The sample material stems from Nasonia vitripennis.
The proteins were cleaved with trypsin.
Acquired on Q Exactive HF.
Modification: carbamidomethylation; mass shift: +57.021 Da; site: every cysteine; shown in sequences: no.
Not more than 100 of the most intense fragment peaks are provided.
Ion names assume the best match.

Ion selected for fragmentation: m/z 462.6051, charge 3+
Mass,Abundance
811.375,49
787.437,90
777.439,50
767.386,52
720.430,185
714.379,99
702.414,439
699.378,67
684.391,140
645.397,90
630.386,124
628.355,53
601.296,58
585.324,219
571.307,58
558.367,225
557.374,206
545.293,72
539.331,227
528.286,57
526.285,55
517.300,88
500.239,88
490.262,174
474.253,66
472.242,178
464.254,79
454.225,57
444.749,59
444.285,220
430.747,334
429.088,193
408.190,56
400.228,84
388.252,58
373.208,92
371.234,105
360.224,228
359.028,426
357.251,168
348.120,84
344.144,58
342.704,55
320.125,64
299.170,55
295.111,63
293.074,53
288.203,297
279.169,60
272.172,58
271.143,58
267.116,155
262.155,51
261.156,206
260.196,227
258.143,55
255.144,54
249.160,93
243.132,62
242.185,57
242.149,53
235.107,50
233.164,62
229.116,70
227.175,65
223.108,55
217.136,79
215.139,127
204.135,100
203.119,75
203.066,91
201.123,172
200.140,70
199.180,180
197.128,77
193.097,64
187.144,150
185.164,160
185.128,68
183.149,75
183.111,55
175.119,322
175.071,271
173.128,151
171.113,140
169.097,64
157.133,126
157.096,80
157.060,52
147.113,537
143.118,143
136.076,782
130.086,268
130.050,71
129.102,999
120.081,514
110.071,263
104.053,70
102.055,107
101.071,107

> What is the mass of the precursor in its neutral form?
1384.793 Da, calculated as (m/z − 1.00728) × 3.

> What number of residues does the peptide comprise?
Residue count: 13.

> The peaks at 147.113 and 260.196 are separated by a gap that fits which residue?
That is a gap of 113.083, so it matches leucine or isoleucine (L/I) (residue mass 113.084).

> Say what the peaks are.
y1 147.113
y2 260.196
y3 388.252
y5 558.367
y6 645.397
y7 702.414
b2 242.185
b4 472.242
b5 585.324
b6 684.391
b6^2 342.704
y1-H2O 129.102
y1-NH3 130.086
y3-NH3 371.234
y6-NH3 628.355
b4-H2O 454.225
imm Q 101.071

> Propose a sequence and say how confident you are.
IKDDIVGSGIQLK
Est. probability: 0.99
Not ruled out: none

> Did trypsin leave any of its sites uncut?
1, located after K2.